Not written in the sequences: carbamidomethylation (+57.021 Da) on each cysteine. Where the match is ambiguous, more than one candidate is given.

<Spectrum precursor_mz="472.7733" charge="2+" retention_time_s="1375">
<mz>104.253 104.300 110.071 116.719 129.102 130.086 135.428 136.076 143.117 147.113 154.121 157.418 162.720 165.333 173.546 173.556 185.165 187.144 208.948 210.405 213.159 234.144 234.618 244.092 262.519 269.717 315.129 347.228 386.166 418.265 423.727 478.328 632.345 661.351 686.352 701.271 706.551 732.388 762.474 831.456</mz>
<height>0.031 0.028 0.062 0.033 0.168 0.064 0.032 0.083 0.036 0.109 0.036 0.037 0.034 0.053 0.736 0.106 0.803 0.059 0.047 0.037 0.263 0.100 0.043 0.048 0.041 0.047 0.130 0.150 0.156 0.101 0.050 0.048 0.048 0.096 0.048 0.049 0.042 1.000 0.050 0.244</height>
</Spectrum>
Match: IVANEAISK
How sure: 0.99
Runners-up: none close
Mass error: -1.9 ppm; Intensity explained: 64%; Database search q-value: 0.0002
Assignments: 732.388: y7+ | 185.165: a2+ | 213.159: b2+ | 831.456: y8+ | 129.102: y1-H2O+ | 386.166: int. ANEA | 347.228: y3+ | 315.129: int. ANE | 147.113: y1+ | 418.265: y4+ | 234.144: y2+ | 661.351: y6+ | 130.086: y1-NH3+ | 244.092: int. NE

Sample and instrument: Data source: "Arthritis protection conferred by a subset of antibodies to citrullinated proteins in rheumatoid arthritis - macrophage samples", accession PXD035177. Sample from Mus musculus. Sample conditions: material: macrophage protein extract; treatment: LPS stimulation overnight; dose: 500 ng/ml LPS; extract: immunoprecipitation with biotinylated monoclonal antibody. The proteins underwent trypsin digestion. Acquisition: HCD on Orbitrap Fusion Lumos.